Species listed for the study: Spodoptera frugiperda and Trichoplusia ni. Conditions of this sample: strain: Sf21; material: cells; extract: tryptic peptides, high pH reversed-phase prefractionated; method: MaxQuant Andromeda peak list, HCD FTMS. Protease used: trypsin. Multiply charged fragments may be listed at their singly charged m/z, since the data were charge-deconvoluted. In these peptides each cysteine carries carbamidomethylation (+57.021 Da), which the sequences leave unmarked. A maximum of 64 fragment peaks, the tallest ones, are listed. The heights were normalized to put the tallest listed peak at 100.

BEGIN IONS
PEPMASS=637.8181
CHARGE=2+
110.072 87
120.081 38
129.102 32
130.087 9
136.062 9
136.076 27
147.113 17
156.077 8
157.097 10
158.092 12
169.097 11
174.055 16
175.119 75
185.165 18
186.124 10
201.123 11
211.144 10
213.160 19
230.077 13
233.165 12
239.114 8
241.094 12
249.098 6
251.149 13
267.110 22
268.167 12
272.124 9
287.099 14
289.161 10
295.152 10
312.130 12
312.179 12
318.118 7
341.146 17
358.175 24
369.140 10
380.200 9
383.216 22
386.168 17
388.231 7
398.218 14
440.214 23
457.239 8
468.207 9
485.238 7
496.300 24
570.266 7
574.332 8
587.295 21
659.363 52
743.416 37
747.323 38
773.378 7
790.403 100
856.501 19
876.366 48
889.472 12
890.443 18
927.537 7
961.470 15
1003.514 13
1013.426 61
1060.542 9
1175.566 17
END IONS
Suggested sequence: VGDNVMYLAHR
Chance of being right: 0.99
PTMs: none
Chemical formula: C55H87N17O16S
Precursor error: -1.6 ppm
Bond coverage: 10 of 10
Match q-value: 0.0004
Measured neutral mass: 1273.622 Da
Stretches of unproven order: none
What each peak is:
175.119: y1
312.179: y2
383.216: y3
496.300: y4
659.363: y5
790.403: y6
889.472: y7
1003.514: y8
1175.566: y10
157.097: b2
272.124: b3
386.168: b4
485.238: b5
158.092: y1-NH3
295.152: y2-NH3
773.378: y6-NH3
369.140: b4-NH3
468.207: b5-NH3
129.102: a2
358.175: a4
457.239: a5
230.077: DN internal
287.099: GDN internal
110.072: immonium H
136.076: immonium Y